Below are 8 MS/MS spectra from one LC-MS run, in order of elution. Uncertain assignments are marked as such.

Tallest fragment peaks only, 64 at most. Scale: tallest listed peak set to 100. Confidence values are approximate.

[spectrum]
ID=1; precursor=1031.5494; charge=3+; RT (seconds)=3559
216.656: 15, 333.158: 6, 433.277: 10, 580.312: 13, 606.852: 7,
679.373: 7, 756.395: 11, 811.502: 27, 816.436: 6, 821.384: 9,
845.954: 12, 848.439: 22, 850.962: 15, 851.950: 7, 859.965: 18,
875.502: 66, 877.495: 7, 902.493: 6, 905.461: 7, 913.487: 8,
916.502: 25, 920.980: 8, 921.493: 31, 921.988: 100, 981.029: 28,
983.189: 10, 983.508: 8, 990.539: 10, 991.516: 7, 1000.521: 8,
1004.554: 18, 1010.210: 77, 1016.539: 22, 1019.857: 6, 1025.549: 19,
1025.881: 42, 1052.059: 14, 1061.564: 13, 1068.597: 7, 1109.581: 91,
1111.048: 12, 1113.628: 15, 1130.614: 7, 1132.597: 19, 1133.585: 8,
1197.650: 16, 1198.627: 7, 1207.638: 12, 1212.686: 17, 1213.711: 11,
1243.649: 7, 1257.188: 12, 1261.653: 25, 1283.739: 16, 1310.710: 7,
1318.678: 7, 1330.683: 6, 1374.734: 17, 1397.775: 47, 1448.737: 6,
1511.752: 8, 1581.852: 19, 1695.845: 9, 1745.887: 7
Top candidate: VTDRNITLSLVANPSHLEAADPVVM(ox)GKTK
Confidence in the match: 0.99
Mods: oxidation on M25
Protein match: 2-oxoglutarate dehydrogenase complex component E1 (Ogdh, Q60597)
Location: 361-389
Stretches of unproven order: V1-I6, T7-L10, P14-S15, P22-V23, G26-K29
Peaks accounted for: 333.158 [internal M(ox)GK], 433.277 [y4], 580.312 [y5], 606.852 [b11 2+], 679.373 [y6], 756.395 [y14 2+], 811.502 [y8-CH4SO], 816.436 [y16-CH4SO 2+], 848.439 [y16 2+], 850.962 [b16-H2O 2+], 859.965 [b16 2+], 875.502 [y8], 905.461 [y17 2+], 916.502 [b17 2+], 981.029 [b18 2+], 983.508 [b9-NH3], 990.539 [y9], 1016.539 [b19 2+], 1025.549 [precursor-H2O 3+], 1025.881 [precursor-NH3 3+], 1052.059 [b20 2+], 1061.564 [y10], 1109.581 [b21 2+], 1113.628 [b10], 1132.597 [y11], 1197.650 [y23 2+], 1198.627 [b23-H2O 2+], 1207.638 [b23 2+], 1212.686 [b11], 1243.649 [y12-H2O], 1257.188 [b24 2+], 1261.653 [y12], 1283.739 [b12], 1330.683 [b25 2+], 1374.734 [y13], 1397.775 [b13], 1581.852 [b15], 1695.845 [y16]

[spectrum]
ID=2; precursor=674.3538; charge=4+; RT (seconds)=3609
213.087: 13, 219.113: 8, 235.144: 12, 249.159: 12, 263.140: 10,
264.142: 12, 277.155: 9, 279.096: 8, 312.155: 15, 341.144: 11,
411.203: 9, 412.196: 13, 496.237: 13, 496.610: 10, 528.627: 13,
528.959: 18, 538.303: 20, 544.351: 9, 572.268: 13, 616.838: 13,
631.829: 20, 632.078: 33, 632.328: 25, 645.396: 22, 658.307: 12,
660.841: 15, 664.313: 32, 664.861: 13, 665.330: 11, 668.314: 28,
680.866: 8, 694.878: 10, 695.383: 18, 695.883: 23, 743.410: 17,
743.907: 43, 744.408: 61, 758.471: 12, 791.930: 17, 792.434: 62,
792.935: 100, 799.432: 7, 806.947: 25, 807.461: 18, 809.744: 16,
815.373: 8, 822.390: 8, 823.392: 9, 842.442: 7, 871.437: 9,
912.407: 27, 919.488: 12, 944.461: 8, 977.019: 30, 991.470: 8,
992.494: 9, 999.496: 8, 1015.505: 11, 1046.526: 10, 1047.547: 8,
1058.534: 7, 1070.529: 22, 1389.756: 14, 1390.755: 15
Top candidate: LGPPDVYPQDPKQKEDELTALNVK
Confidence in the match: 0.90
Mods: none
Protein match: Mediator of RNA polymerase II transcription subunit 12 (Med12, A2AGH6)
Location: 19-42
Stretches of unproven order: L1-G2, P4-V6, P8-D10, P11-E17, A20-K24
Peaks accounted for: 538.303 [y14 3+], 544.351 [y5], 631.829 [y22 4+], 632.078 [y22 4+ M+1], 632.328 [y22 4+ M+2], 645.396 [y6], 758.471 [y7], 806.947 [y14 2+], 809.744 [y21 3+], 919.488 [y16-H2O 2+], 977.019 [y17 2+], 1058.534 [y18 2+]

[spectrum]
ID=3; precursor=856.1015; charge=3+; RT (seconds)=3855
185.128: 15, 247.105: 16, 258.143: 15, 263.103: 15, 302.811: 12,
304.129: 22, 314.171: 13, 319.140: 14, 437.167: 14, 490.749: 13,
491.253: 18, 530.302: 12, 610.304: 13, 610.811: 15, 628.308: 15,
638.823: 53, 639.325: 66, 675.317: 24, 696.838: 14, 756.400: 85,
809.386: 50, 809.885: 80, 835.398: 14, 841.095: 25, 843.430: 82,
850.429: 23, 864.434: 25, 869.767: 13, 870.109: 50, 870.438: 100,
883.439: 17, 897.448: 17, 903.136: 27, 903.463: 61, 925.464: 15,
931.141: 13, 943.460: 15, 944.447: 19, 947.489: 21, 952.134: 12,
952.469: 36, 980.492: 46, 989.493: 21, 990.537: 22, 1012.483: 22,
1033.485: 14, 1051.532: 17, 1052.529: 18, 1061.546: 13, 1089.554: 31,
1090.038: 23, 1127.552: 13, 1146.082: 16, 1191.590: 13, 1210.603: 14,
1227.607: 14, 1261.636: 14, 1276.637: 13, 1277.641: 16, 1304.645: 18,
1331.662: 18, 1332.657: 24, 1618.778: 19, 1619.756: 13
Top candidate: LAEMLDQRQAIEDELREHIEK
Confidence in the match: 0.90
Mods: none
Protein match: E3 ubiquitin-protein ligase BRE1A (Rnf20, Q5DTM8)
Location: 58-78
Stretches of unproven order: L1-A2, L5-D6, Q7-H18
Peaks accounted for: 185.128 [b2], 258.143 [y2-H2O], 314.171 [b3], 850.429 [precursor-NH3 3+], 947.489 [y15 2+], 1012.483 [b17-NH3 2+], 1052.529 [y17-H2O 2+], 1061.546 [y17 2+], 1089.554 [b18 2+], 1146.082 [b19 2+], 1191.590 [y19 2+], 1210.603 [b20 2+]
Likely also present: SSFDQM(ox)VSGTSFQRLIPEDGPAAHSPEQVQR, 4+, precursor 855.16. Ions: 437.167 [b4], 530.302 [y4], 756.400 [y6], 843.430 [y7], 980.492 [y8], 1051.532 [y9], 1276.637 [y12]

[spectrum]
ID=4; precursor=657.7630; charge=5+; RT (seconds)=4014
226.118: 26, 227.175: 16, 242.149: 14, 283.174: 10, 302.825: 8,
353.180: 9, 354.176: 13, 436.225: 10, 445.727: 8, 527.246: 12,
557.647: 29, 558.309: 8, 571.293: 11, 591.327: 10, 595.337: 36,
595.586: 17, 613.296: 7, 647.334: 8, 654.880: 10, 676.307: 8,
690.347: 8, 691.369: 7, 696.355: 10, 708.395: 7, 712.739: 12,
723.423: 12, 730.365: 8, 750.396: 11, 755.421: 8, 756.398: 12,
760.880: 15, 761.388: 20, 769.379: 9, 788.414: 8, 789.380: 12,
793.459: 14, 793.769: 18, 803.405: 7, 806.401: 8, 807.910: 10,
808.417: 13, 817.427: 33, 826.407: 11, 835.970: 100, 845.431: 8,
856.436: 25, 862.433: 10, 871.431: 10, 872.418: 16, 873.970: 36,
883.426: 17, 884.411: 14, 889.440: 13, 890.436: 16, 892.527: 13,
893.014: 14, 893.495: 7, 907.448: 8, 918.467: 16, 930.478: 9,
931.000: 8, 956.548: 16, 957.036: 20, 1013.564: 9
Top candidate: QLEQHGLTPQQIQIPQHTTLAIITRYTR
Confidence in the match: 0.90
Mods: none
Protein match: Lon protease homolog 2, peroxisomal (Lonp2, Q9DBN5)
Location: 530-557
Stretches of unproven order: Q1-L2, E3-L7, P9-I12, P15-Q16, T18-A21, I22-T24, R25-R28
Peaks accounted for: 242.149 [b2], 353.180 [b3-H2O], 354.176 [internal PQQ], 445.727 [b8-NH3 2+], 557.647 [y14 3+], 595.337 [y4], 654.880 [y11 2+], 676.307 [b6-NH3], 723.423 [y12 2+], 788.414 [b21 3+], 789.380 [b7-NH3], 793.459 [y20 3+], 806.401 [b7], 835.970 [y14 2+], 889.440 [b8-H2O], 890.436 [b8-NH3], 892.527 [y15 2+], 907.448 [b8], 956.548 [y16 2+]

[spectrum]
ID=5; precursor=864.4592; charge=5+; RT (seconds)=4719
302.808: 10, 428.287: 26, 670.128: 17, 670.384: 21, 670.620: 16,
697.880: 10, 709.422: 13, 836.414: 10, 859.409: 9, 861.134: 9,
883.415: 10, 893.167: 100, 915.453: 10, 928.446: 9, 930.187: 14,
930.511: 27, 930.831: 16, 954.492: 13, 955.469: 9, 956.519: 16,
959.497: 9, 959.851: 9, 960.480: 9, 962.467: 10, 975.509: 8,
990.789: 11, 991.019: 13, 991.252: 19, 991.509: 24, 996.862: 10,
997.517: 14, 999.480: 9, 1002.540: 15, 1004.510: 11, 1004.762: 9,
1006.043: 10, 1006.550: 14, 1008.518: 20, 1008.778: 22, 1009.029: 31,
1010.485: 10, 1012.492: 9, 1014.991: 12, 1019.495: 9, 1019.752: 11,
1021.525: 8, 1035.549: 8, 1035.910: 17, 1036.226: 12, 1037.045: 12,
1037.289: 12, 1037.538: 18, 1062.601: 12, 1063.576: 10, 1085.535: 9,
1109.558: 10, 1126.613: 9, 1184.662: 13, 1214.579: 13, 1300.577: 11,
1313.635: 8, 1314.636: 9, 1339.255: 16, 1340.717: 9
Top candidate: SSLATM(ox)AHAQSLVEAQPNVDKLVEDHLAVQSLIRAYQIR
Confidence in the match: 0.60
Peaks accounted for: 709.422 [y12 2+], 893.167 [y23 3+], 956.519 [y16 2+], 991.509 [b28 3+], 1002.540 [y26 3+], 1006.043 [y17 2+], 1006.550 [y17 2+ M+1], 1035.549 [y27 3+], 1062.601 [y18 2+], 1214.579 [b12], 1313.635 [b13], 1314.636 [b13 M+1], 1339.255 [y23 2+]

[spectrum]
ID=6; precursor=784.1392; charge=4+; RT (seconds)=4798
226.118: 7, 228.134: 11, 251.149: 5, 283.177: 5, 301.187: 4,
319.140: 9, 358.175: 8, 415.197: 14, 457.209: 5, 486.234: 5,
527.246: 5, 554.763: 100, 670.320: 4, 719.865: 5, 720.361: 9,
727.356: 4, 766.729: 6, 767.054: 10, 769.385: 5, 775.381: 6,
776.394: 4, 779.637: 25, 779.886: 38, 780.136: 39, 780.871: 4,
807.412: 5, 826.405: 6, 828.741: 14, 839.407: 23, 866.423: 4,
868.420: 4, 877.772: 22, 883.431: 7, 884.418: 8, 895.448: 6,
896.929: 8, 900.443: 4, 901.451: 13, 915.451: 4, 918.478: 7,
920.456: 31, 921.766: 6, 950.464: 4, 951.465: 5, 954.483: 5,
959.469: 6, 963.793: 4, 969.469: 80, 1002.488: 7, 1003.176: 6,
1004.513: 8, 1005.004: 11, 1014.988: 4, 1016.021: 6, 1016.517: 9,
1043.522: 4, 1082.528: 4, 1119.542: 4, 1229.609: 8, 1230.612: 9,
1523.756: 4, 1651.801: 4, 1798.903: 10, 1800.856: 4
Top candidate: QVFGAFGEIRHVDIPMLDPYREEMAGR
Confidence in the match: 0.90
Mods: none
Protein match: A-kinase anchoring protein 17A (Akap17a, A0AAA9WW07)
Location: 232-258
Stretches of unproven order: G7-E8, I9-R10, H11-V12, I14-D18, P19-R27
Peaks accounted for: 228.134 [b2], 358.175 [b3-NH3], 415.197 [b4-NH3], 457.209 [internal DIPM], 486.234 [b5-NH3], 554.763 [y9 2+], 719.865 [b13-H2O 2+], 720.361 [b13-NH3 2+], 727.356 [y25 4+], 766.729 [y19 3+], 776.394 [b14-H2O 2+], 779.637 [precursor-H2O 4+], 779.886 [precursor-NH3 4+], 780.136 [precursor-NH3 4+ M+1], 828.741 [y21 3+], 839.407 [y14 2+], 877.772 [y22 3+], 896.929 [y15 2+], 901.451 [y23 3+], 920.456 [y24 3+], 969.469 [y25 3+], 1002.488 [y26 3+], 1004.513 [b18-H2O 2+], 1005.004 [b18-NH3 2+], 1014.988 [y17 2+]

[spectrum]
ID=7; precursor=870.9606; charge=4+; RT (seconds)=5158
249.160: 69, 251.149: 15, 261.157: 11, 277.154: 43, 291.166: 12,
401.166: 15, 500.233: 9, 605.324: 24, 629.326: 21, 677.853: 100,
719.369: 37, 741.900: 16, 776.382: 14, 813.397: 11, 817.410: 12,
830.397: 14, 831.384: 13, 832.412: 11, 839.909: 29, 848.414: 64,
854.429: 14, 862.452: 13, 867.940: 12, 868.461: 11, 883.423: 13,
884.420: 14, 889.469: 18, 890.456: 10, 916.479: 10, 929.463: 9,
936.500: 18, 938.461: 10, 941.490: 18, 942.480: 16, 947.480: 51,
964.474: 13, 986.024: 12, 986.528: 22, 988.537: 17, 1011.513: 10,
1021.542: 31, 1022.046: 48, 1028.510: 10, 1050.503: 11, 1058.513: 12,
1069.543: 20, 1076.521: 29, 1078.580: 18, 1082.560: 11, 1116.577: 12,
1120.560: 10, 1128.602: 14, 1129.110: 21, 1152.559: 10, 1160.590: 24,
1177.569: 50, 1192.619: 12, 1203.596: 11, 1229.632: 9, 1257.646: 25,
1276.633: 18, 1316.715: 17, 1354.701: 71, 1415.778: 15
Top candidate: IYVDDGLISLQVKEKGADFLVTEVENGGSLGSK
Confidence in the match: 0.90
Mods: none
Protein match: Pyruvate kinase PKM (Pkm, P52480)
Location: 174-206
Stretches of unproven order: I1-Y2, V3-L7, S9-V12, K13-L20, G27-L30, G31-K33
Peaks accounted for: 249.160 [a2], 277.154 [b2], 291.166 [y3], 401.166 [internal DDGL], 605.324 [y7], 719.369 [y8], 776.382 [b7], 817.410 [y16-H2O 2+], 830.397 [y9-H2O], 831.384 [y9-NH3], 848.414 [y9], 889.469 [b8], 929.463 [y10-H2O], 947.480 [y10], 1058.513 [y11-H2O], 1076.521 [y11], 1177.569 [y12], 1276.633 [y13], 1316.715 [b12]

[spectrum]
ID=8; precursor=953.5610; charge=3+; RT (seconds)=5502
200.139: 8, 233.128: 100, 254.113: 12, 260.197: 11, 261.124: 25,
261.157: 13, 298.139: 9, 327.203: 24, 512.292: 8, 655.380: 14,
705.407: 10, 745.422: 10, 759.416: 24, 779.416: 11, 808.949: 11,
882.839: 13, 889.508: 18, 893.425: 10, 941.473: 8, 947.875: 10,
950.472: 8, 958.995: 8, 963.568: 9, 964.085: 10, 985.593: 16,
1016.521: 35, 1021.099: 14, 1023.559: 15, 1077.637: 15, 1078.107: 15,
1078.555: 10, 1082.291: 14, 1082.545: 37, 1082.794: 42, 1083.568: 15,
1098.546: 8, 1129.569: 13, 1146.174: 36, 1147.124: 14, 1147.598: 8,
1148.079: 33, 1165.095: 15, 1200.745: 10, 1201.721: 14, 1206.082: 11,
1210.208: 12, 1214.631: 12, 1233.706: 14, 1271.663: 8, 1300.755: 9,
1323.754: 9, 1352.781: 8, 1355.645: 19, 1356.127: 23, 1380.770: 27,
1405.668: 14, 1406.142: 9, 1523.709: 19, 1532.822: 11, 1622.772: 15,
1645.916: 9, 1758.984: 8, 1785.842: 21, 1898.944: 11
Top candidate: LVNLQHLDLLNNRLVTLPVSFAQLK
Confidence in the match: 0.90
Mods: none
Protein match: Leucine-rich repeat-containing protein 59 (Lrrc59, Q922Q8)
Location: 84-108
Stretches of unproven order: L1-V2, L9-L17, P18-Q23, L24-K25
Peaks accounted for: 260.197 [y2], 327.203 [b3], 705.407 [b6], 882.839 [y23 3+], 889.508 [y8], 947.875 [precursor-NH3 3+], 963.568 [y17 2+], 985.593 [b17 2+], 1021.099 [y18 2+], 1077.637 [y19 2+], 1146.174 [y20 2+], 1210.208 [y21 2+], 1323.754 [y23 2+]

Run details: Sample organism: Mus musculus. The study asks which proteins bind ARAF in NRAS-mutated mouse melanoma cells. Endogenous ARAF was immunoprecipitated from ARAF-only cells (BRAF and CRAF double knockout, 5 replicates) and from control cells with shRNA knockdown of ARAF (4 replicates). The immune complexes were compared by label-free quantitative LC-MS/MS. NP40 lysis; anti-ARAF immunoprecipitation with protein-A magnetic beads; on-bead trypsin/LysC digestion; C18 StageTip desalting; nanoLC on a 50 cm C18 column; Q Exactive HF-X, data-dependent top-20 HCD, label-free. Conditions of this sample: strain: NRAS-mutated mouse melanoma cells; material: cultured melanoma cells; medium: HAM F-12 with 10% fetal bovine serum; extract: anti-ARAF immunoprecipitation, on-bead tryptic digest. The protein sample was treated with trypsin for digestion. Instrument: Q Exactive HF-X (fragmentation by HCD).